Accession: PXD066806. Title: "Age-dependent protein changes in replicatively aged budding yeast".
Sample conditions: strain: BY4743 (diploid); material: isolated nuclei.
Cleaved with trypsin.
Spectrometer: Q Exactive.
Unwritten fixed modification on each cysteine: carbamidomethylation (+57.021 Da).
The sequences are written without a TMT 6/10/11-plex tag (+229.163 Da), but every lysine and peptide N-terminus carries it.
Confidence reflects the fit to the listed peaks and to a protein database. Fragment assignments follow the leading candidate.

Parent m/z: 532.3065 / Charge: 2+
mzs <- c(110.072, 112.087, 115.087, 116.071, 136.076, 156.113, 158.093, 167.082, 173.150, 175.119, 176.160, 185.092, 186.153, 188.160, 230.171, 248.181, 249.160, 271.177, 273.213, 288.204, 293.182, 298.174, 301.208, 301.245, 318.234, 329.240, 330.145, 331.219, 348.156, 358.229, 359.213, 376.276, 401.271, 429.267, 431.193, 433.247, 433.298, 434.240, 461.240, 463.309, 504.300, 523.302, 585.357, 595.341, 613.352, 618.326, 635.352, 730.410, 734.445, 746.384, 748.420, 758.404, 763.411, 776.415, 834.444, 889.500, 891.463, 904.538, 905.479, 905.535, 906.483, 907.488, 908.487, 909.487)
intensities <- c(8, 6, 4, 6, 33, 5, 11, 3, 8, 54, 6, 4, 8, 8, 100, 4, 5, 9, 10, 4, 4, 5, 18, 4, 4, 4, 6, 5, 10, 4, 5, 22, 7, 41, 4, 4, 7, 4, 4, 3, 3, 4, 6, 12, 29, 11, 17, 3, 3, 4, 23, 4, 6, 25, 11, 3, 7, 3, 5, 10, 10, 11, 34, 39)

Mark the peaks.
175.119	y1 +R
288.204	y2 +I
635.352	y5 +PSY
763.411	y6 +Q
301.208	b1 +A
429.267	b2 +Q
613.352	b4 +PS
776.415	b5 +Y
889.500	b6 +I
158.093	y1-17
271.177	y2-17
434.240	y3-17
618.326	y5-17
746.384	y6-17
595.341	b4-18
758.404	b5-18
273.213	a1
401.271	a2
585.357	a4
748.420	a5
523.302	precursor-18(2+)
167.082	internal-PS-18
185.092	internal-PS
330.145	internal-PSY-18
348.156	internal-PSY
461.240	internal-PSYI
112.087	imm R-17
136.076	imm Y
230.171	whole tag

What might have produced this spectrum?
AQPSYIR 0.95

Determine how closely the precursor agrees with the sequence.
Calculated m/z: 532.3085; error: -3.8 ppm.

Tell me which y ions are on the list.
y1, y2, y5 and y6.

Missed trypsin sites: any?
Zero.